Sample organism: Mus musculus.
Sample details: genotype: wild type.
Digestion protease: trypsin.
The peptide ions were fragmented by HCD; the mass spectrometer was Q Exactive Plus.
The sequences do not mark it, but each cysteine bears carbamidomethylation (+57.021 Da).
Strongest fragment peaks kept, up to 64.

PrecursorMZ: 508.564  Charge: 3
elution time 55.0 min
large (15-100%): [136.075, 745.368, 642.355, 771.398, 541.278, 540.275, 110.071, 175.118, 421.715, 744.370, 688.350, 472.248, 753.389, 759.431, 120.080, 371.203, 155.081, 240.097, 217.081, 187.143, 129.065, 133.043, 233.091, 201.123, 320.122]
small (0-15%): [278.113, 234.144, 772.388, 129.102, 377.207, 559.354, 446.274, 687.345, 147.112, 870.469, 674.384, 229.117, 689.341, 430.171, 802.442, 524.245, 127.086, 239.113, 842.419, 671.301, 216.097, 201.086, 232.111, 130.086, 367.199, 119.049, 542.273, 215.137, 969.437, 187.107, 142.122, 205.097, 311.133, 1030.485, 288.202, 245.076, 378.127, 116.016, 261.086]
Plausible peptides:
1) YNTDCVQ[Deamidated]GLTHSK [0.99]
Monoisotopic mass: 1522.6722 Da
Share of listed intensity explained: 36%
Cleavages seen: 9 of 12
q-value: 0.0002
Protein: Sodium/potassium-transporting ATPase subunit alpha-3 (Atp1a3, Q6PIC6)
Taxon: Mus musculus
Precursor neutral mass: 1522.670 Da
Peak identities: 147.112 [y1] | 234.144 [y2] | 371.203 [y3] | 472.248 [y4] | 642.355 [y6] | 771.398 [y7] | 870.469 [y8] | 1030.485 [y9] | 278.113 [b2] | 129.102 [y1-H2O] | 130.086 [y1-NH3] | 753.389 [y7-H2O] | 261.086 [b2-NH3] | 110.071 [immonium H] | 133.043 [immonium C(cam)] | 136.075 [immonium Y]